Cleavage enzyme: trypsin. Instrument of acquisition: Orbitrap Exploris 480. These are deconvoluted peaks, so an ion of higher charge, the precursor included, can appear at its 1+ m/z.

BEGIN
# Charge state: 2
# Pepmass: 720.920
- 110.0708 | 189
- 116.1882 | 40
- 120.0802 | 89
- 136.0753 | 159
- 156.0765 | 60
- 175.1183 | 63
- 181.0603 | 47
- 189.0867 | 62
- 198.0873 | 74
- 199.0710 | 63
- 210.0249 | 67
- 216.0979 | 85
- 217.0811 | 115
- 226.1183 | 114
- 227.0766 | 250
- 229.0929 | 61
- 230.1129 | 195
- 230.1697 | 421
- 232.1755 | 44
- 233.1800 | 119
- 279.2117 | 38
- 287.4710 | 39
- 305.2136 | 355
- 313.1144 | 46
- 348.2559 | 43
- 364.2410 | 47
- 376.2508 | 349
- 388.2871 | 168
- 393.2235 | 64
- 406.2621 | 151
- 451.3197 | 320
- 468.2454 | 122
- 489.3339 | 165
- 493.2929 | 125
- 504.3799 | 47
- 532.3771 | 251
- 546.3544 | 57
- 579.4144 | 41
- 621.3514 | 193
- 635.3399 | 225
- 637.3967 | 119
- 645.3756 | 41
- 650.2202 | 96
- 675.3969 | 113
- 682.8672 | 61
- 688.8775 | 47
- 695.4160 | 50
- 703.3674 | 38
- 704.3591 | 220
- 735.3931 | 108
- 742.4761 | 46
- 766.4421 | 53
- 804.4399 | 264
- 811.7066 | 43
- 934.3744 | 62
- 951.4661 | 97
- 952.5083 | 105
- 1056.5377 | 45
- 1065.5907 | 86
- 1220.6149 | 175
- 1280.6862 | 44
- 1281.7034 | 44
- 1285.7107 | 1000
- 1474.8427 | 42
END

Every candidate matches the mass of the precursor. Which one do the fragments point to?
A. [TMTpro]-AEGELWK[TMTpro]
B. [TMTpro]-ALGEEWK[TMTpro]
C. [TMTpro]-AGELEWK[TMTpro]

Select B ([TMTpro]-ALGEEWK[TMTpro]).

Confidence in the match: almost certain, 99%
Peak annotations: 305.2136: intact tag, 348.2559: a1, 376.2508: b1, 451.3197: y1, 468.2454: y5-NH3++, 489.3339: b2, 546.3544: b3, 637.3967: y2, 675.3969: b4, 766.4421: y3, 804.4399: b5, 952.5083: y5, 1065.5907: y6